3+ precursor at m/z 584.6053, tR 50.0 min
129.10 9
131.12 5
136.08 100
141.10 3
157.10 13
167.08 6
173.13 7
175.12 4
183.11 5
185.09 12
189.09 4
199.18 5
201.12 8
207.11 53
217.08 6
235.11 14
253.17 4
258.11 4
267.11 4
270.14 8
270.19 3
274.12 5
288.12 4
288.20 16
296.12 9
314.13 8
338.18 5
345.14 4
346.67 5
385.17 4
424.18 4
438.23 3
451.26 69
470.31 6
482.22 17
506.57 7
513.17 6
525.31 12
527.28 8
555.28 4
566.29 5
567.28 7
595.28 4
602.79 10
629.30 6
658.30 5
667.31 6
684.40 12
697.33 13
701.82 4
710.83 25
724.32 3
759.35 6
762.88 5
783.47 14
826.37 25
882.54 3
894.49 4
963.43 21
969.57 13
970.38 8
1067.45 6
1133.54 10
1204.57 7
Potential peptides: {"YAPSEAGLHEMDIRY": 0.99}
Mods: none
Calculated mass: 1750.7985 Da
Precursor mass error: -2.5 ppm
Intensity explained: 70%
Protein's organism: Homo sapiens
Order not fixed by the main ion series: Y1-A2, G7-L8, R14-Y15
Peaks accounted for: 136.08: Imm-Y | 451.26: y3 | 207.11: a2 | 710.83: y12²⁺ | 826.37: y6 | 963.43: y7 | 482.22: y7²⁺ | 235.11: b2 | 697.33: y5 | 157.10: PS-CO internal | 185.09: PS internal | 602.79: y10²⁺ | 1133.54: y9 | 296.12: PSE-H2O internal | 314.13: PSE internal | 1204.57: y10 | 506.57: y13³⁺ | 513.17: HEMD internal | 759.35: y13²⁺ | 667.31: y11²⁺ | 217.08: SE internal | 167.08: PS-H2O internal | 658.30: y11-H2O²⁺ | 566.29: y4 | 338.18: y2 | 189.09: SE-CO internal | 555.28: PSEAGL internal | 258.11: EAG internal | 345.14: SEAG internal | 385.17: APSE internal | 267.11: HE internal | 288.12: SEA internal | 701.82: y12-H2O²⁺ | 270.19: IR internal

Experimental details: This one is from Homo sapiens. Sample conditions: clinical group: rheumatoid arthritis; material: CD14+ monocytes; treatment: tocilizumab; time: 4 months; method: LC-MS/MS Q Exactive. Ion dissociation was performed by HCD.